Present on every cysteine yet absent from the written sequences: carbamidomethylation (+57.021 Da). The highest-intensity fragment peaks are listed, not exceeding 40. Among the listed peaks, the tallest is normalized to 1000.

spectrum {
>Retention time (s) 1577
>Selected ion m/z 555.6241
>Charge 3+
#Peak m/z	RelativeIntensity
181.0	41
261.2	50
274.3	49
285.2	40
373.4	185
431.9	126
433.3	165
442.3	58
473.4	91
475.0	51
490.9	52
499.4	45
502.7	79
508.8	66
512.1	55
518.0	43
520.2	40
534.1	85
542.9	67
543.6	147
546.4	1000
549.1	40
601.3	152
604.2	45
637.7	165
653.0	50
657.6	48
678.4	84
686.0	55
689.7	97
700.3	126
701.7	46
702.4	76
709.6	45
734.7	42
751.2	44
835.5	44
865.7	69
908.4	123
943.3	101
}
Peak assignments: 373.4 [y3 +PEK]; 601.3 [y5 +ID]; 702.4 [y6 +T]; 865.7 [y7 +Y]; 433.3 [y7^2+]; 709.6 [y12^2+]; 473.4 [b4]
Candidates:
1. SCKPLLTYTIDPEK: 0.90
Modified residues: only the fixed ones
Theoretical neutral mass: 1663.8491 Da
Mass error: +0.8 ppm
Share of listed intensity explained: 20%
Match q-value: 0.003
Organism: Acetobacterium wieringae
Observed mass: 1663.850 Da
Order not shown by the fragments: S1-C2, K3-P4, L5-T7, I10-D11, P12-K14

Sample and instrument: Species in the dataset: Acetobacterium wieringae and Anaerotignum neopropionicum DSM 3847. Sample conditions: strain: Acetobacterium wieringae strain JM + Anaerotignum neopropionicum DSM 3847; material: cell pellet; treatment: carbon monoxide with 20 mM acetate; medium: basal medium with 1 mM formate, 0.1 g/L yeast extract, 20 mM acetate, CO/N2/CO2 (50:30:20) headspace; time: day 4; extract: SDS lysate, in-gel trypsin digest; fraction: gel slice 2. The digest was prepared with trypsin. Fragmentation was carried out by CID, with LTQ Orbitrap as the instrument. Fragment m/z values are accurate only to about 0.5.